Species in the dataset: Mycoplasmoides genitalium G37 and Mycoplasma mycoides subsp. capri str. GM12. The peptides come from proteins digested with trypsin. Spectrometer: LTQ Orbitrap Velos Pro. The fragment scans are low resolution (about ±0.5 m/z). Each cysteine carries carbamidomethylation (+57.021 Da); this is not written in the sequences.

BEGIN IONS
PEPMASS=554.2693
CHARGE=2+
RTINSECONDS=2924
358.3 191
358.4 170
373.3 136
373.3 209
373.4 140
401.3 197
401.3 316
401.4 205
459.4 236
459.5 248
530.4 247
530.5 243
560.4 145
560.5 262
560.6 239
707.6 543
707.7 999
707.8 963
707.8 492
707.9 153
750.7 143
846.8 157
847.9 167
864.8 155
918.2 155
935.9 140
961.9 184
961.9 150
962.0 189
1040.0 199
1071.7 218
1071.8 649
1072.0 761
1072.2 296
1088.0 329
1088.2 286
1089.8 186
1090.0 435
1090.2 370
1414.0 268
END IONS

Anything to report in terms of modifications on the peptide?
No modification to report.

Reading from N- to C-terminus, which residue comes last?
Lysine (K).

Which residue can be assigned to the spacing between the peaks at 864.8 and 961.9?
The spacing of 97.1 matches proline (P), whose residue mass is 97.1.

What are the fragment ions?
y3 = 358.3, y4 = 459.5, y5 = 560.5, y6 = 707.7, y8 = 935.9, b4 = 401.3, b7 = 750.7, b8 = 864.8, b9 = 961.9, b5-H2O = 530.4, a4 = 373.3

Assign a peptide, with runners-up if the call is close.
GDDLFTTNPK
Match confidence: near certain, 99%

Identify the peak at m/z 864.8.
m/z 864.8 represents b8, namely the first 8 residues (GDDLFTTN), charge 1+.

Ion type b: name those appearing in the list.
b4, b7, b8 and b9.

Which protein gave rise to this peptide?
Enolase (eno, Q6MTZ2, Mycoplasma mycoides), residues 334 to 343.